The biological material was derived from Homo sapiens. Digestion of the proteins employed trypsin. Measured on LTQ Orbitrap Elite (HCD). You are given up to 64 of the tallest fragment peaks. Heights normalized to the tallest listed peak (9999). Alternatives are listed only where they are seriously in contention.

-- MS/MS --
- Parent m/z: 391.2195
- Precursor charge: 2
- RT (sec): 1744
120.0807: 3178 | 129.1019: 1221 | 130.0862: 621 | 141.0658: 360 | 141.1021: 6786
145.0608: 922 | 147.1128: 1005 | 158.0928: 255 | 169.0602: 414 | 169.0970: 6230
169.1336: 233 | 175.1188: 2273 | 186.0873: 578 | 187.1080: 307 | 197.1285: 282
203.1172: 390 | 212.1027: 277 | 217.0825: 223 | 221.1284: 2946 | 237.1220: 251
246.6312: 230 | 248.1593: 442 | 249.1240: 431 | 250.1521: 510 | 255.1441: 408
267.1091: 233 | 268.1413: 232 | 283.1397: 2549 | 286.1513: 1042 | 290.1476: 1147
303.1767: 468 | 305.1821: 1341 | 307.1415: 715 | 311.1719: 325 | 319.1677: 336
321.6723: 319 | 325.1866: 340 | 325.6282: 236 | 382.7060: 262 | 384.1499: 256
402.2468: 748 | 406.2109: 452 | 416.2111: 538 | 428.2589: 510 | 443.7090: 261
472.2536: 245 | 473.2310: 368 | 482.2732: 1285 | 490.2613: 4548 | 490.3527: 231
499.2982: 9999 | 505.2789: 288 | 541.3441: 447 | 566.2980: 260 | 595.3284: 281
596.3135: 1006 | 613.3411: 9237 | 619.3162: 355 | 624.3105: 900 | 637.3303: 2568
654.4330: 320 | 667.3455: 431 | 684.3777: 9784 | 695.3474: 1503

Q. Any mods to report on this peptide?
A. The answer is no.

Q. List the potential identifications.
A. PANPVQR (firm, 99%)

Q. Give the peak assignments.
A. y1 175.1188, y2 303.1767, y3 402.2468, y4 499.2982, y4²⁺ 250.1521, y5 613.3411, y6 684.3777, b2 169.0970, b3 283.1397, y1-NH3 158.0928, y2-NH3 286.1513, y4-NH3 482.2732, y5-NH3 596.3135, y6-NH3 667.3455, a2 141.1021, a3 255.1441, parent-NH3²⁺ 382.7060, int. PV-CO 169.1336, int. AN 186.0873, int. PV 197.1285, int. NP 212.1027, int. NPV 311.1719, int. PVQ 325.1866

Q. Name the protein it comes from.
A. Haptoglobin (HP, P00738), residues 155 to 161 (other genes whose proteins hold it: 1).

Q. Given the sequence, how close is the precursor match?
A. The m/z calculates to 391.2194, so the error is +0.3 ppm.